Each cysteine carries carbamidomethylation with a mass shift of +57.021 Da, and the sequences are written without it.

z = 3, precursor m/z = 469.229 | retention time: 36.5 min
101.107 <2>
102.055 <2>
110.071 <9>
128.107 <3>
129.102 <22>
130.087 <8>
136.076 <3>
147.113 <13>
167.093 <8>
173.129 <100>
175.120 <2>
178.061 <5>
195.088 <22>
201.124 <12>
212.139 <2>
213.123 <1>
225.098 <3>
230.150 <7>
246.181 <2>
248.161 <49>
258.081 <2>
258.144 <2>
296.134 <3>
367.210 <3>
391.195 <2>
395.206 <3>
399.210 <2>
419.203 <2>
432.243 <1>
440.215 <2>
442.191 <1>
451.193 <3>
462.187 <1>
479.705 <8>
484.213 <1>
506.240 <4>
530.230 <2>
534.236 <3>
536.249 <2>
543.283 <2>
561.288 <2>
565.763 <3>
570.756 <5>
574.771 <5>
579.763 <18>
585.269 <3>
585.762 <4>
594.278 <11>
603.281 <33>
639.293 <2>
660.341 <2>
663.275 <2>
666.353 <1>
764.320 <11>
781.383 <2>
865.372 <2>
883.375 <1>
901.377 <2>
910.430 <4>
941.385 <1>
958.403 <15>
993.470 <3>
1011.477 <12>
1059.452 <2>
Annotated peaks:
101.107  immonium K
102.055  immonium E
110.071  immonium H
129.102  y1-H2O
130.087  y1-NH3
147.113  y1
167.093  int(GH-CO)
173.129  a2
195.088  int(GH)
201.124  b2
230.150  a3
248.161  y2
258.144  b3
296.134  int(GHT)
367.210  a4
391.195  y6^2+
395.206  b4
419.203  int(DRF)
440.215  y11^3+
506.240  y8^2+
565.763  y9-H2O^2+
570.756  b10-H2O^2+
574.771  y9^2+
579.763  b10^2+
594.278  y10-H2O^2+
603.281  y10^2+
666.353  y5
781.383  y6
910.430  y7
993.470  y8-H2O
1011.477  y8
Call: SIGHTEDRFDTK
Est. probability: 0.99
Mods: none
Molecular formula: C59H92N18O22
Bonds covered: 9 of 11
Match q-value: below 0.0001
Precursor neutral mass: 1404.665 Da
Stretches of unproven order: R8-D10

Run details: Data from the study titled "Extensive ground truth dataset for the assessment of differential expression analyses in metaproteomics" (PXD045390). The proteins were cleaved with trypsin. Instrument = Orbitrap Exploris 480; fragmentation = HCD.